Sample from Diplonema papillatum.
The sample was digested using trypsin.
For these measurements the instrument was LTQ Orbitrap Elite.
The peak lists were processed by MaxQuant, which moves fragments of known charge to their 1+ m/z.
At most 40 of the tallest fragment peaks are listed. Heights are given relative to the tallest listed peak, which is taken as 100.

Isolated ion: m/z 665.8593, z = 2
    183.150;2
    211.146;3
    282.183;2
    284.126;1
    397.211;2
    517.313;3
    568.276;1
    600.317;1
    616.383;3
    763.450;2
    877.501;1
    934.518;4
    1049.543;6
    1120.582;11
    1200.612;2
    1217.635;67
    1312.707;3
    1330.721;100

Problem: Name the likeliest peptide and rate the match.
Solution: IPADGNFVSAIAR 0.99

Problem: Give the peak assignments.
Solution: 183.15 a2, 211.15 b2, 282.18 b3, 284.13 internal PAD, 397.21 b4, 517.31 y5, 568.28 b6, 600.32 y12-H2O++, 616.38 y6, 763.45 y7, 877.50 y8, 934.52 y9, 1049.54 y10, 1120.58 y11, 1200.61 y12-NH3, 1217.64 y12, 1330.72 precursor

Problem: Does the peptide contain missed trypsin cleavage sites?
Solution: No, none.